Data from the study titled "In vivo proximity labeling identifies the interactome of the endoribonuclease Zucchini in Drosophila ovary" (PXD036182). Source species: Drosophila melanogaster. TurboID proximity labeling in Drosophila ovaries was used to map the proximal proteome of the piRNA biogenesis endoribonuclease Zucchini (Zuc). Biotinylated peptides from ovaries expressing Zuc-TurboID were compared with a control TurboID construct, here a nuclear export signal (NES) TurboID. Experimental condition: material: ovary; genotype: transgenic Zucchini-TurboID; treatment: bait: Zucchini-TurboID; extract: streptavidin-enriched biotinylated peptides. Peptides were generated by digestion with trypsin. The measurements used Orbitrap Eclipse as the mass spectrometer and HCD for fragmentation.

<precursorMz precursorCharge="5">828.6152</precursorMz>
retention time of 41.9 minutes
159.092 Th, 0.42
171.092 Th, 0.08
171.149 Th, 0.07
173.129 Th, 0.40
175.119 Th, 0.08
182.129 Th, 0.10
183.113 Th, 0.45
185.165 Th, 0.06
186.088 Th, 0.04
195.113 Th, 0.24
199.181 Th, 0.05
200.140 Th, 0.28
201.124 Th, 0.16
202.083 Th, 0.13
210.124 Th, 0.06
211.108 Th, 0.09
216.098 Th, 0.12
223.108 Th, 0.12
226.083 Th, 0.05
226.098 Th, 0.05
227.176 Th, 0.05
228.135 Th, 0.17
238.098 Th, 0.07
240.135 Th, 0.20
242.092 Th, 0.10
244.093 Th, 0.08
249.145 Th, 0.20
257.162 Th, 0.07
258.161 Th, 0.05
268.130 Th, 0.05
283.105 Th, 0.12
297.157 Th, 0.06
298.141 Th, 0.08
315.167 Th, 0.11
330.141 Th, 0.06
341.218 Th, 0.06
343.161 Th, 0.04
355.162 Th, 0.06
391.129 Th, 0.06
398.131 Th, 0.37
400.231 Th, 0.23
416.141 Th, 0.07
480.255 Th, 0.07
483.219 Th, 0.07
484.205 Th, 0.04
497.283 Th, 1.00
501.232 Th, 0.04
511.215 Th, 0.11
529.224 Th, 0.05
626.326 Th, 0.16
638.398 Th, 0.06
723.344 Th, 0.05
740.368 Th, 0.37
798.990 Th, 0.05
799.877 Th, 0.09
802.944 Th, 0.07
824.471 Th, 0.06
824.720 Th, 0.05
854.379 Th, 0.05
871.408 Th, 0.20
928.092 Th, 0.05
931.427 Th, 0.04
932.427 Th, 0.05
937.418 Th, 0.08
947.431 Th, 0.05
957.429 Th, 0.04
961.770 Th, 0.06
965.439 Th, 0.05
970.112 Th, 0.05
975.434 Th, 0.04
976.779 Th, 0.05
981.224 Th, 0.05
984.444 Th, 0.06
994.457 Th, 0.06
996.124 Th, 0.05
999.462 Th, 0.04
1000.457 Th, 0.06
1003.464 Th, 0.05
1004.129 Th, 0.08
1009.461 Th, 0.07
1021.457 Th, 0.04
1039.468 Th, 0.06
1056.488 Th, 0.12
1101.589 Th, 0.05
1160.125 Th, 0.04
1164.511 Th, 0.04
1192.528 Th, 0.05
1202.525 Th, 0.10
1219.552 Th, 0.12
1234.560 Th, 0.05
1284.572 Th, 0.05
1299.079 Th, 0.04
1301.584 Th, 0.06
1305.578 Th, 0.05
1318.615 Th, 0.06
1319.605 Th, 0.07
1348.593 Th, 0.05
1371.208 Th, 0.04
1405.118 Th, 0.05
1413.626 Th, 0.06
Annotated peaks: y1 at 175.12 | internal EGG-H2O at 226.08 | internal EGG at 244.09 | y5++ at 249.15 | b3-H2O at 283.11 | internal NDL at 343.16 | internal NEM[+15.9949] at 391.13 | b4-H2O at 398.13 | y4 at 400.23 | b4 at 416.14 | y5-NH3 at 480.26 | y5 at 497.28 | a5 at 501.23 | b5-H2O at 511.22 | b5 at 529.22 | y6 at 626.33 | y7-NH3 at 723.34 | y7 at 740.37 | y8-NH3 at 854.38 | y8 at 871.41 | y9 at 999.46 | y10-NH3 at 1039.47 | y10 at 1056.49 | y11-NH3 at 1202.53 | y11 at 1219.55 | y12-NH3 at 1301.58 | y12 at 1318.62
Peptide call: EGNDLYNEM[+15.9949]IEGGVISLKDKTSKVALVYGQMNEPPGAR
Estimated confidence: very likely
Precursor mass error: +1.1 ppm
Share of listed intensity explained: 38%
Cleavages seen: 12 of 37
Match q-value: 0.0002
Observed mass: 4138.040 Da